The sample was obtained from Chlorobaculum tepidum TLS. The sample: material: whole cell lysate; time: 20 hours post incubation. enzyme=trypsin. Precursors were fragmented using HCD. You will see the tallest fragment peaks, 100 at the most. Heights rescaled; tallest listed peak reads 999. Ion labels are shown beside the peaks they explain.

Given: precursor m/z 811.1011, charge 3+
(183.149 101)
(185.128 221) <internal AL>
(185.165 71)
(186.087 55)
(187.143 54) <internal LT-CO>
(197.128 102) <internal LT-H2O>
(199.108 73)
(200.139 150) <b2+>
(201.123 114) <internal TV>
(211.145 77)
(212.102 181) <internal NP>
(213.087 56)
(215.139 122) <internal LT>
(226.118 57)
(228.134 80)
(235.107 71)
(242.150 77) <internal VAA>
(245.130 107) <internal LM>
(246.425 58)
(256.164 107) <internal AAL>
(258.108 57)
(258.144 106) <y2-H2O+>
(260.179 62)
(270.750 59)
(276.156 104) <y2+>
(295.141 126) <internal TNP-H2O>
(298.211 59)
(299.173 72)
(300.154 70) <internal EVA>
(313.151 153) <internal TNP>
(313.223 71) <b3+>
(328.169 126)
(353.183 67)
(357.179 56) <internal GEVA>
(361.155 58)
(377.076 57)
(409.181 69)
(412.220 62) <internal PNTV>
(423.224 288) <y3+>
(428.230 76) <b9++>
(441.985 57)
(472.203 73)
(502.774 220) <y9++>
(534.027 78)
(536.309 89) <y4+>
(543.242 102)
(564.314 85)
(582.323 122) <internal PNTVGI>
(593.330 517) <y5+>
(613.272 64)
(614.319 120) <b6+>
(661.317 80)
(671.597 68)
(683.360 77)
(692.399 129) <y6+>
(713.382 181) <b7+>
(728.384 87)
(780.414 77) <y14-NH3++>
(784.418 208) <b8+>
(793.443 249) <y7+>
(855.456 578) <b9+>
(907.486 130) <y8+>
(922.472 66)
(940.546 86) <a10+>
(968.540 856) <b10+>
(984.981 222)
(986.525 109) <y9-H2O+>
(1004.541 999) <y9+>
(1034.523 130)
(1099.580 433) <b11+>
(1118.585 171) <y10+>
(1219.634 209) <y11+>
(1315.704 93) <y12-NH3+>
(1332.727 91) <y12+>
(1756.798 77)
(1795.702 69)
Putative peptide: AKLDGEVAALMLTNPNTVGIFEK, probability 99%
Calculated monoisotopic mass: 2430.2828 Da | Mass error: -0.6 ppm | Bond coverage: 18 of 22 | Measured neutral mass: 2430.281 Da